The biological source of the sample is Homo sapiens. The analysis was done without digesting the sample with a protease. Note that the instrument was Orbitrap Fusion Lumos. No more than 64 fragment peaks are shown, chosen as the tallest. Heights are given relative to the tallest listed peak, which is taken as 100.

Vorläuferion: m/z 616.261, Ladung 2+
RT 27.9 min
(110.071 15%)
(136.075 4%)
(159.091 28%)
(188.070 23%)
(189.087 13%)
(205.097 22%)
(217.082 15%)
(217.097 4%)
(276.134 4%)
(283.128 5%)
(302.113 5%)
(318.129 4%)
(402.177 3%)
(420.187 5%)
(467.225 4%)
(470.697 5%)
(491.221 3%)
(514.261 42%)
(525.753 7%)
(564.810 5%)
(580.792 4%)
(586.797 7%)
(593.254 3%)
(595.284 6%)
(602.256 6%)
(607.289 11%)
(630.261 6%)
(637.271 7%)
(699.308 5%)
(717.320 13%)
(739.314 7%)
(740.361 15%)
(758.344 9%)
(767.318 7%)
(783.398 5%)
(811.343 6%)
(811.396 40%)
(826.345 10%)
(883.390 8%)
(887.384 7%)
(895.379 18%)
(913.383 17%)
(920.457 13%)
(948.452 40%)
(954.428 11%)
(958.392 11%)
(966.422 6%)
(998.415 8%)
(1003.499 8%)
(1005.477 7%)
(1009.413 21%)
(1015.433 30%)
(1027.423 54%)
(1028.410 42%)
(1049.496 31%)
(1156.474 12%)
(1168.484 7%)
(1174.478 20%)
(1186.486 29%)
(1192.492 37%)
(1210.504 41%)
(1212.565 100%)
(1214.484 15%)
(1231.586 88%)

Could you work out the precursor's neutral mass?
Subtract 1.00728 from the m/z and multiply the result by 2: 1230.507 Da.

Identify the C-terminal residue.
That is tryptophan (W).

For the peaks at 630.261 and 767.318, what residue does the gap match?
A gap of 137.057 fits histidine (H), residue mass 137.059.

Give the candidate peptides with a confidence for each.
SETFHHSSNW [99%]

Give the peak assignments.
y1 at 205.097; y5 at 630.261; y6 at 767.318; y8 at 1015.433; b2 at 217.082; b3 at 318.129; b5 at 602.256; b6 at 739.314; b7 at 826.345; b8 at 913.383; b9 at 1027.423; y2-NH3 at 302.113; y8-NH3 at 998.415; b9-H2O at 1009.413; a2 at 189.087; immonium H at 110.071; immonium W at 159.091

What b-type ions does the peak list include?
b2, b3, b5, b6, b7, b8 and b9.